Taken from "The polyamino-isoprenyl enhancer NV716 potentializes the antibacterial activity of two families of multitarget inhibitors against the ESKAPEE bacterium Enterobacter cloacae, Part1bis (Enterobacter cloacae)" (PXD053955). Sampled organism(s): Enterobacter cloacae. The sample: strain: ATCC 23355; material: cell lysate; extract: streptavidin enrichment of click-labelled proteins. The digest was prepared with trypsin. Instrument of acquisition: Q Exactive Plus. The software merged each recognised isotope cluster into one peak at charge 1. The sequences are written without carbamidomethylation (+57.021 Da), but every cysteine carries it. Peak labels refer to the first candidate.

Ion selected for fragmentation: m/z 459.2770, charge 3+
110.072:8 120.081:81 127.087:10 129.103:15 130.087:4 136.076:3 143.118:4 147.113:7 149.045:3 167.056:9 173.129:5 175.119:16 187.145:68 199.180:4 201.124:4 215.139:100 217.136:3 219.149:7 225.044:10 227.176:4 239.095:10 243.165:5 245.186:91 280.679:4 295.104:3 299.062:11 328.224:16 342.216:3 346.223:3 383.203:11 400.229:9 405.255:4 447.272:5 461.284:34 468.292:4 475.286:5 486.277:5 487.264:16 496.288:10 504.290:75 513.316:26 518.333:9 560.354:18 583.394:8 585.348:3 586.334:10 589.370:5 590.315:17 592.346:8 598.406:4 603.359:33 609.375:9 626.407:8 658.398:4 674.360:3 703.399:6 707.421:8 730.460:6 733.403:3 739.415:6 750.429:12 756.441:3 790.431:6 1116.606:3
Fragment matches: 147.113 is y1 | 504.290 is b4 | 603.359 is b5 | 129.103 is y1-H2O | 130.087 is y1-NH3 | 127.087 is b2-NH3²⁺ | 486.277 is b4-H2O | 487.264 is b4-NH3 | 585.348 is b5-H2O | 586.334 is b5-NH3 | 756.441 is b7-NH3 | 136.076 is imm Y
First choice: RLAYVGITRAQK
Match probability: 0.90
Modifications: none
Calculated mass: 1374.8096 Da
Mass error: -0.3 ppm
Intensity explained: 20%
Cleavages seen: 3 of 11
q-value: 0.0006